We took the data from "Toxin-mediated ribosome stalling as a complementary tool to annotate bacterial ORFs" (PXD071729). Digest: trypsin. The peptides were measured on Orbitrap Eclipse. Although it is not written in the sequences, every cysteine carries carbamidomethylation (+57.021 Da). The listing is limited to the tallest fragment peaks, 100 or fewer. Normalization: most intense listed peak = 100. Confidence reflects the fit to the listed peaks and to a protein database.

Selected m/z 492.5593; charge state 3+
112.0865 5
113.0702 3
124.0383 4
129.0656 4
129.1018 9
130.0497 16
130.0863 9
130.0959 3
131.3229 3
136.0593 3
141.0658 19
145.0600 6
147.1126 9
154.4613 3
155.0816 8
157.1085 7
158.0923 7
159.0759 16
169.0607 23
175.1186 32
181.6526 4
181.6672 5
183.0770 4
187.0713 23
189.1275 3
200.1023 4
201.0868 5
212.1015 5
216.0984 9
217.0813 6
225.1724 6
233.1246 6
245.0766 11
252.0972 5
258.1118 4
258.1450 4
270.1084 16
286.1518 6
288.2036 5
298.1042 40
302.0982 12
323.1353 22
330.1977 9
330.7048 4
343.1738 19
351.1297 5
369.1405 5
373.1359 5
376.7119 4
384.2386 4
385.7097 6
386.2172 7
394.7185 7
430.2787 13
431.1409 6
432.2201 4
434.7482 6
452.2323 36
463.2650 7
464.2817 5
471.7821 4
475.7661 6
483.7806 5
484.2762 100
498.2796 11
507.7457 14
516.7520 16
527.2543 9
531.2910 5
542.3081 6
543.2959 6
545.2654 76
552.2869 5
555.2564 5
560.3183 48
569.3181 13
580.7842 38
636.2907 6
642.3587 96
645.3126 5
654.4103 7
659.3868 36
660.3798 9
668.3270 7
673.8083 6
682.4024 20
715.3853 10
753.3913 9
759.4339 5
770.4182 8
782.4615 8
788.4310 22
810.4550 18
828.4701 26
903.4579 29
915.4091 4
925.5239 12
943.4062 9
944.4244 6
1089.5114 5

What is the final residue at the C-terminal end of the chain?
K (lysine).

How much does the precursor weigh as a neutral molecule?
With 1.00728 as the proton mass, (m/z − 1.00728) × 3 = 1474.656 Da.

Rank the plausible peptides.
EGEAGEDEVGRAEK (prob. 99%)

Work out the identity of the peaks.
- 147.1126: y1 +K
- 560.3183: y5
- 659.3868: y6 +V
- 330.1977: y6^2
- 788.4310: y7 +E
- 394.7185: y7^2
- 903.4579: y8 +D
- 452.2323: y8^2
- 516.7520: y9^2 +E
- 545.2654: y10^2 +G
- 580.7842: y11^2 +A
- 187.0713: b2 +EG
- 129.1018: y1-18
- 130.0863: y1-17
- 258.1450: y2-18
- 542.3081: y5-18
- 543.2959: y5-17
- 642.3587: y6-17
- 770.4182: y7-18
- 385.7097: y7-18^2
- 507.7457: y9-18^2
- 169.0607: b2-18
- 298.1042: b3-18
- 369.1405: b4-18
- 159.0759: a2
- 129.0656: AG internal
- 183.0770: EA-18 internal
- 201.0868: EA internal
- 217.0813: ED-28 internal
- 245.0766: ED internal
- 258.1118: GEA internal
- 302.0982: GED internal
- 373.1359: AGED internal
- 431.1409: GEDE internal
- 112.0865: imm. R-17
Apparently also in the isolation window: RINNALQR [z=2] - y1 175.1186, b3 384.2386, b4 498.2796, b5 569.3181, b6 682.4024, y6 715.3853, y7 828.4701